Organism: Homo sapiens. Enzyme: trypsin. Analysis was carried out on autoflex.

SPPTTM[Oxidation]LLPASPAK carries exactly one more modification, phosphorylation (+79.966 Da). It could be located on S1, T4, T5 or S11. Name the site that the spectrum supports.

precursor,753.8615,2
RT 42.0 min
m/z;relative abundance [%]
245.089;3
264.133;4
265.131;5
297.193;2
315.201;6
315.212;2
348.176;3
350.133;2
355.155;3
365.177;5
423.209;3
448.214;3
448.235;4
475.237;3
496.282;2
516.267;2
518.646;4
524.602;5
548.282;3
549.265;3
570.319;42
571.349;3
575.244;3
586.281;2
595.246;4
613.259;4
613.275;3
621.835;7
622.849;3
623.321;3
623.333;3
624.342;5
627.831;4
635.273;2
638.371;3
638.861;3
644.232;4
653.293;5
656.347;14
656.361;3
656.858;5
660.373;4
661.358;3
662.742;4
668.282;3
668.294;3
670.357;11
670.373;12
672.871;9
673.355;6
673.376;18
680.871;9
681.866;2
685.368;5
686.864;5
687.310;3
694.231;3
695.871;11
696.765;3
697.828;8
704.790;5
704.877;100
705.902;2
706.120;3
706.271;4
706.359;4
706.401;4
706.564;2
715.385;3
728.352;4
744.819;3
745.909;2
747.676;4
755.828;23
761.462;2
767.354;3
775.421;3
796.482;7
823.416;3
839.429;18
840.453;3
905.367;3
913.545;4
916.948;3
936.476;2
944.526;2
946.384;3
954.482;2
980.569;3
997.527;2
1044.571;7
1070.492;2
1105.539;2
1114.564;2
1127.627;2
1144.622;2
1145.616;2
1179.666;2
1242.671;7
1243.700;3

Site: S1. Peptide: S[Phospho]PPTTM[Oxidation]LLPASPAK. Modification at S1 explains y_12++ at 621.835, y_13++ at 670.373 and y_12 at 1242.671; modification at T4 does not. The observation of y_12++ at 621.835, y_13++ at 670.373 and y_12 at 1242.671 is consistent with S1 and inconsistent with T5. The fragment evidence, y_6 at 570.319, y_12++ at 621.835 and y_13++ at 670.373, agrees with S1 but not with S11.

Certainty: 99%
Annotation: 704.88 is prec-H3PO4++, 570.32 is y_6, 839.43 is b_8-H3PO4, 670.37 is y_13++, 621.84 is y_12++, 1242.67 is y_12, 796.48 is y_8, 1044.57 is y_10, 315.20 is y_3, 673.36 is PTTM[Oxidation]LL internal, 365.18 is b_4-H3PO4, 264.13 is b_3-H3PO4, 613.26 is b_6-H3PO4, 980.57 is y_10-CH4SO, 661.36 is y_13-H2O++, 297.19 is y_3-H2O, 350.13 is TTM[Oxidation] internal, 1145.62 is y_11, 936.48 is b_9-H3PO4